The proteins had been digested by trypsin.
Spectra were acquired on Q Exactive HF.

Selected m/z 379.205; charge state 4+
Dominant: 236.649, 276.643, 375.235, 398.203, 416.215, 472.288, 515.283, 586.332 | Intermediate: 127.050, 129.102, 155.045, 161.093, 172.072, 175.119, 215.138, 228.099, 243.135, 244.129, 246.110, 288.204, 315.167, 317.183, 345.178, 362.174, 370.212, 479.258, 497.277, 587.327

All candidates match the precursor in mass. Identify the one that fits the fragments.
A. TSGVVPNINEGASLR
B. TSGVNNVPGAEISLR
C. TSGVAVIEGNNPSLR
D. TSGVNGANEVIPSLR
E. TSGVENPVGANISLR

Answer: C

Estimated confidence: secure, 99%
Peak annotations: y4 = 472.288, b5-18 = 398.203, b5 = 416.215, y3 = 375.235, b6 = 515.283, y4(2+) = 236.649, y5 = 586.332, y1 = 175.119, b6-18 = 497.277, b4 = 345.178, b3-18 = 228.099, int. SGV = 244.129, a4 = 317.183, int. GN = 172.072, b3 = 246.110, int. IE = 243.135, int. IE-28 = 215.138, int. SGVA = 315.167, y2 = 288.204, a2 = 161.093